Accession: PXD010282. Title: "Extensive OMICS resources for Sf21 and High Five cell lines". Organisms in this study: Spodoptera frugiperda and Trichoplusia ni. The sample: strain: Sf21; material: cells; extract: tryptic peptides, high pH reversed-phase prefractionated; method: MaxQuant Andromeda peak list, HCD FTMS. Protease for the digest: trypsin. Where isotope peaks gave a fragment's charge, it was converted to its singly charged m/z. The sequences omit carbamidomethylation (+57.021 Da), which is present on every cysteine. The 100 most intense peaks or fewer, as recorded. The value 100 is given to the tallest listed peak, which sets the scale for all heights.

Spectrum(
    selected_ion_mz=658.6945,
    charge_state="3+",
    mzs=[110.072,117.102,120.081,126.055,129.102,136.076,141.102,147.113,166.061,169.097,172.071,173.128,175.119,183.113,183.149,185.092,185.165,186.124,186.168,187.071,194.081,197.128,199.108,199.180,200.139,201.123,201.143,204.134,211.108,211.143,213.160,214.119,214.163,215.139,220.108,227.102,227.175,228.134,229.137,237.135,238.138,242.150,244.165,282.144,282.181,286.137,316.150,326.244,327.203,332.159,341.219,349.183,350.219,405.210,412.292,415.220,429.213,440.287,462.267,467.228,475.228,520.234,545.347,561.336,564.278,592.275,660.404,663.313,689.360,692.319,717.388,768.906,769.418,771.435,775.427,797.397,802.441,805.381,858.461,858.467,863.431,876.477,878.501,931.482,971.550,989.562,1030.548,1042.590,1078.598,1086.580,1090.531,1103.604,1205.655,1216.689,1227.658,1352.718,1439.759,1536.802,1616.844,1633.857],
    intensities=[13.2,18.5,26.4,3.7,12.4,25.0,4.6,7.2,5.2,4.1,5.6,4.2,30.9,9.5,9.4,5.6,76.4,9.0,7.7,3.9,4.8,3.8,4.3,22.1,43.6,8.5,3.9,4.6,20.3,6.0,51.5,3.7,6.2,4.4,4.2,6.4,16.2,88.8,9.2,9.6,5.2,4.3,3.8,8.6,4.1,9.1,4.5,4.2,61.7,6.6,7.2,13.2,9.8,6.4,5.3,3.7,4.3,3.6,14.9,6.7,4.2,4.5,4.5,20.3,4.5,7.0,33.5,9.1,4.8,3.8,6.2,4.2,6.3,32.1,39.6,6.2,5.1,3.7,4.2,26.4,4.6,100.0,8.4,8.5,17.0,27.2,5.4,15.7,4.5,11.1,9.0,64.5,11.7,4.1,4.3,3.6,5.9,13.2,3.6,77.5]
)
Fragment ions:
imm(F) 120.081
imm(Y) 136.076
y1 175.119
a2 200.139
a2 isotope 201.143
b2-NH3 211.108
b2 228.134
b2 isotope 229.137
PPS internal 282.144
PSF internal 332.159
b3 341.219
PPSF internal 429.213
y4 545.347
PPSFY internal 592.275
PPSFYA internal 663.313
y13++ 768.906
b7 769.418
y6 771.435
y7 858.467
y8 971.550
y9 1042.590
y10 1205.655
y11 1352.718
y12 1439.759
y13 1536.802
y14-NH3 1616.844
y14 1633.857
Best match: VQLPPSFYALSPEEIKR (0.99)
PTMs: none | Elemental formula: C92H144N22O26 | Calculated mass: 1973.0622 Da | Explained intensity: 36% | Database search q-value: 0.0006 | Order taken from the database: V1-Q2, P12-E13, E14-K16